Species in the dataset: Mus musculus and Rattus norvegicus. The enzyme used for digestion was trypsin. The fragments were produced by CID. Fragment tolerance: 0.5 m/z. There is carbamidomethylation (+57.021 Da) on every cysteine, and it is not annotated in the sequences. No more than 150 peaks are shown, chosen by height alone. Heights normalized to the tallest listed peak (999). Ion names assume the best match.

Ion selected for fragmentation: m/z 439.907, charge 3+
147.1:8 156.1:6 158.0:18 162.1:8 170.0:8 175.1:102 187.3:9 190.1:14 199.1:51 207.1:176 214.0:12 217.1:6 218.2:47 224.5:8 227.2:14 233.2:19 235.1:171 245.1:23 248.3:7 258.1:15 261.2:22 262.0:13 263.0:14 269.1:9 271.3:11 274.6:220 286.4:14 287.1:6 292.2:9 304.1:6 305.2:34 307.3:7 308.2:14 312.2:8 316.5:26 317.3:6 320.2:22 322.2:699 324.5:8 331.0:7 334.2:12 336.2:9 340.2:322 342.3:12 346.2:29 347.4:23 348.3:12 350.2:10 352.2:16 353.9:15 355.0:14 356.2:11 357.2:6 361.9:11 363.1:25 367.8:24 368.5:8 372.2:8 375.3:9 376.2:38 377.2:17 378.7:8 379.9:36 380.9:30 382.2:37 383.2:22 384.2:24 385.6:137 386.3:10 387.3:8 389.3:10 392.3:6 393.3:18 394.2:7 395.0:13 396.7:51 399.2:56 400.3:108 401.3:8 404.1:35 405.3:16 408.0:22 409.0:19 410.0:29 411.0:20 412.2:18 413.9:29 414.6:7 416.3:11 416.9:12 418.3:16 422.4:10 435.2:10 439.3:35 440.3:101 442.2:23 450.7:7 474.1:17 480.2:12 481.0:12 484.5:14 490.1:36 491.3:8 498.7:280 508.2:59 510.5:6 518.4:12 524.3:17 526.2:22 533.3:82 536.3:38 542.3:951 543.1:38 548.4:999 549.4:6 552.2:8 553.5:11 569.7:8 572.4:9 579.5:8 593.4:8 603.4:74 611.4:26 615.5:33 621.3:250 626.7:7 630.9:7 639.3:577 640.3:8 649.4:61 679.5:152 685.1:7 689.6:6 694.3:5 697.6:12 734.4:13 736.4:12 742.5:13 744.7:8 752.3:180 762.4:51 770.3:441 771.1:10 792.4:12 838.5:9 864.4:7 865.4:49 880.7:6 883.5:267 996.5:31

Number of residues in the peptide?
Its length is 11 residues.

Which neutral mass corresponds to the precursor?
Multiplying (m/z − 1.00728) by 3 gives a neutral mass of 1316.699 Da.

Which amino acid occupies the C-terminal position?
It is arginine (R).

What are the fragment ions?
y4+ (548.4), y9++ (542.3), y2+ (322.2), b6+ (639.3), b7+ (770.3), y5++ (340.2), b9++ (498.7), b8+ (883.5), b6-H2O+ (621.3), y4++ (274.6), b7-H2O+ (752.3), a2+ (207.1), b2+ (235.1), y5+ (679.5), b7++ (385.6), y1+ (175.1), y9-H2O++ (533.3), y6++ (396.7), b8-H2O+ (865.4), b3+ (382.2), b9+ (996.5), b8++ (442.2), b6++ (320.2), b5+ (526.2), b7+ isotope (771.1), b6+ isotope (640.3), y4+ isotope (549.4)

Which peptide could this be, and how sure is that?
* SFFGSLMLLFR (confidence 0.99)